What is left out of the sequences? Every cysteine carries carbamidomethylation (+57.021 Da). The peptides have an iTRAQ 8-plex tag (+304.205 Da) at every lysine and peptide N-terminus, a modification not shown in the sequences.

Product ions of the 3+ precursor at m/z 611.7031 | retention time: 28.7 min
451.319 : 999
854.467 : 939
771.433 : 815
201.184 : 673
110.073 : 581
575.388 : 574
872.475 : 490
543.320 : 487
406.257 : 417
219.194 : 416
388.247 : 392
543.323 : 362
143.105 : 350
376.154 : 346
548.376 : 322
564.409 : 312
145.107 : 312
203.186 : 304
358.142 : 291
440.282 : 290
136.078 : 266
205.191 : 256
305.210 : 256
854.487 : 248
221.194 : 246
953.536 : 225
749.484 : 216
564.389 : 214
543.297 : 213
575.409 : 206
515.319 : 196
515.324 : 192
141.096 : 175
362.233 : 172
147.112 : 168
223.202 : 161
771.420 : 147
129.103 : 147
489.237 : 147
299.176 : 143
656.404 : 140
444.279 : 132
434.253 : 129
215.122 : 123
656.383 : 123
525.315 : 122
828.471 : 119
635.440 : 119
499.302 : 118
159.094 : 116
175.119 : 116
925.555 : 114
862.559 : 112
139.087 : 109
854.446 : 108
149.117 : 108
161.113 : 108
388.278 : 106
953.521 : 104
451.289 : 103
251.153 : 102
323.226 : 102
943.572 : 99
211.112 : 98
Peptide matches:
- THIDTVINALK: 99%
PTMs: only the fixed ones; Molecular formula: C68[13C]14H141N21[15N]2O23; Precursor error: -5.8 ppm; Explained intensity: 38%; Protein: AP-2 complex subunit alpha (AP2A1, A0ABI7ZEH1); Taxon: Felis catus; Observed mass: 1832.087 Da; Order not shown by the fragments: none
What each peak is:
451.319 : 999 [y1]
854.467 : 939 [b5-H2O]
771.433 : 815 [b4]
201.184 : 673 [n/a]
110.073 : 581 [Imm-H]
575.388 : 574 [n/a]
872.475 : 490 [b5]
543.320 : 487 [b2]
406.257 : 417 [b1]
219.194 : 416 [n/a]
388.247 : 392 [n/a]
543.323 : 362 [n/a]
143.105 : 350 [n/a]
376.154 : 346 [n/a]
548.376 : 322 [n/a]
564.409 : 312 [y2]
145.107 : 312 [n/a]
203.186 : 304 [n/a]
358.142 : 291 [n/a]
440.282 : 290 [n/a]
136.078 : 266 [n/a]
205.191 : 256 [n/a]
305.210 : 256 [n/a]
854.487 : 248 [n/a]
221.194 : 246 [n/a]
953.536 : 225 [b6-H2O]
749.484 : 216 [y4]
564.389 : 214 [n/a]
543.297 : 213 [n/a]
575.409 : 206 [n/a]
515.319 : 196 [n/a]
515.324 : 192 [a2]
141.096 : 175 [n/a]
362.233 : 172 [n/a]
147.112 : 168 [n/a]
223.202 : 161 [n/a]
771.420 : 147 [n/a]
129.103 : 147 [n/a]
489.237 : 147 [n/a]
299.176 : 143 [n/a]
656.404 : 140 [b3]
444.279 : 132 [n/a]
434.253 : 129 [n/a]
215.122 : 123 [n/a]
656.383 : 123 [n/a]
525.315 : 122 [b2-H2O]
828.471 : 119 [n/a]
635.440 : 119 [y3]
499.302 : 118 [n/a]
159.094 : 116 [n/a]
175.119 : 116 [n/a]
925.555 : 114 [n/a]
862.559 : 112 [y5]
139.087 : 109 [n/a]
854.446 : 108 [n/a]
149.117 : 108 [n/a]
161.113 : 108 [n/a]
388.278 : 106 [n/a]
953.521 : 104 [n/a]
451.289 : 103 [n/a]
251.153 : 102 [n/a]
323.226 : 102 [n/a]
943.572 : 99 [n/a]
211.112 : 98 [n/a]

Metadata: organism=Felis catus. Experimental condition: time: 7 days post-infection. enzyme=trypsin. Tandem mass spectra were obtained on TripleTOF 5600.